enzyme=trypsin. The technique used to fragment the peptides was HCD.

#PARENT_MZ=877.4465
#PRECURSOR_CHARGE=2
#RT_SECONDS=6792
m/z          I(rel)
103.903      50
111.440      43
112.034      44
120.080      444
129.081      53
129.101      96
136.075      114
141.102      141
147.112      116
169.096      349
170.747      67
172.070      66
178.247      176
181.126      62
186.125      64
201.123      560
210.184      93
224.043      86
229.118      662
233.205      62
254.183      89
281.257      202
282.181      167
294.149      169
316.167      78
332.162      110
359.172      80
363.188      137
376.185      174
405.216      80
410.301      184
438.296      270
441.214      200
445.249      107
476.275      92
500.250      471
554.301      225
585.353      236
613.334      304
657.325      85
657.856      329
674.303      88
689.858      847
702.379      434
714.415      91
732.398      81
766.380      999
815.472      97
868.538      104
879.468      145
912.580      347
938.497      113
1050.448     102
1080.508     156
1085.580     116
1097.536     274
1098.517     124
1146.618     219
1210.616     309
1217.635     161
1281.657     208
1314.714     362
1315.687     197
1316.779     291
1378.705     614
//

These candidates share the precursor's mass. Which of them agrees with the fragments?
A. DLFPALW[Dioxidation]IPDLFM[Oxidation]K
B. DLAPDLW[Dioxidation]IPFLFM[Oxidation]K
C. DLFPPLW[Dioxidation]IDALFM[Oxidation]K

The answer is A, DLFPALW[Dioxidation]IPDLFM[Oxidation]K.

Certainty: good, 90%
Assigned peaks: [(766.380, "y6"), (689.858, "y11++"), (229.118, "b2"), (1378.705, "y11"), (201.123, "a2"), (500.250, "internal-PALW[Dioxidation]"), (120.080, "F immonium"), (702.379, "y6-CH4SO"), (1314.714, "y11-CH4SO"), (169.096, "internal-PA"), (657.856, "y11-CH4SO++"), (1210.616, "y9"), (613.334, "internal-PALW[Dioxidation]I"), (1097.536, "y8"), (554.301, "y4"), (1146.618, "y9-CH4SO"), (1281.657, "y10"), (441.214, "y3"), (376.185, "b3"), (294.149, "y2"), (282.181, "internal-PAL"), (1080.508, "y8-NH3"), (879.468, "y7"), (141.102, "internal-PA-CO"), (1085.580, "b9"), (147.112, "y1"), (332.162, "internal-LW[Dioxidation]"), (815.472, "y7-CH4SO"), (129.101, "y1-H2O"), (316.167, "internal-FPA")]